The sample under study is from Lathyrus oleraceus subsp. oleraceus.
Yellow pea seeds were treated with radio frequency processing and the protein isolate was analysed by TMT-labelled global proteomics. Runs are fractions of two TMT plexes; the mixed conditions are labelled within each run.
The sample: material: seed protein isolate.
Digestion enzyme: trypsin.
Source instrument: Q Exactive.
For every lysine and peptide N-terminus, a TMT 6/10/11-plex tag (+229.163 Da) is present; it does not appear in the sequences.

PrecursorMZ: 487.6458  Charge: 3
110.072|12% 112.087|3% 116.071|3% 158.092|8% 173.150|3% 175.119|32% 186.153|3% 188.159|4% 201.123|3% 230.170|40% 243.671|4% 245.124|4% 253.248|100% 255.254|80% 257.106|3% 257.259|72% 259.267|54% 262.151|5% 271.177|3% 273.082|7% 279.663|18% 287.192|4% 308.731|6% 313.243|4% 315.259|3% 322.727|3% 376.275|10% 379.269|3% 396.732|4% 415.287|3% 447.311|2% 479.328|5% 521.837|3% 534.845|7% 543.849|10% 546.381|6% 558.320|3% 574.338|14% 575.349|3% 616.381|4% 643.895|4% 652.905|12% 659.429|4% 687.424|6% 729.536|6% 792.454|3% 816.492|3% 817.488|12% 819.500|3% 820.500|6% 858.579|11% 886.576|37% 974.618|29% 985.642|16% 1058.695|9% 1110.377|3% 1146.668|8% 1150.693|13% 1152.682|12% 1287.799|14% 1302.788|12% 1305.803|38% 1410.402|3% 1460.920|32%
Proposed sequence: GKIEVTISR - 0.99
Chemical formula: C59[13C]8H119N15[15N]2O18; Theoretical neutral mass: 1459.9128 Da; Protein's organism: Pisum sativum; Stretches of unproven order: none
Matched peaks:
110.072|12%(unknown) 112.087|3%(immonium R-NH3) 116.071|3%(unknown) 158.092|8%(y1-NH3) 173.150|3%(unknown) 175.119|32%(y1) 186.153|3%(unknown) 188.159|4%(unknown) 201.123|3%(unknown) 230.170|40%(cleaved tag) 243.671|4%(unknown) 245.124|4%(y2-NH3) 253.248|100%(unknown) 255.254|80%(unknown) 257.106|3%(unknown) 257.259|72%(unknown) 259.267|54%(unknown) 262.151|5%(y2) 271.177|3%(unknown) 273.082|7%(unknown) 279.663|18%(y5-NH3++) 287.192|4%(b1) 308.731|6%(unknown) 313.243|4%(unknown) 315.259|3%(unknown) 322.727|3%(b2++) 376.275|10%(unknown) 379.269|3%(b3++) 396.732|4%(unknown) 415.287|3%(unknown) 447.311|2%(unknown) 479.328|5%(unknown) 521.837|3%(unknown) 534.845|7%(b6-H2O++) 543.849|10%(b6++) 546.381|6%(unknown) 558.320|3%(y5-NH3) 574.338|14%(unknown) 575.349|3%(y5) 616.381|4%(unknown) 643.895|4%(unknown) 652.905|12%(unknown) 659.429|4%(unknown) 687.424|6%(unknown) 729.536|6%(a3) 792.454|3%(unknown) 816.492|3%(unknown) 817.488|12%(unknown) 819.500|3%(unknown) 820.500|6%(unknown) 858.579|11%(a4) 886.576|37%(b4) 974.618|29%(unknown) 985.642|16%(b5) 1058.695|9%(unknown) 1110.377|3%(unknown) 1146.668|8%(unknown) 1150.693|13%(unknown) 1152.682|12%(unknown) 1287.799|14%(unknown) 1302.788|12%(unknown) 1305.803|38%(unknown) 1410.402|3%(unknown) 1460.920|32%(precursor)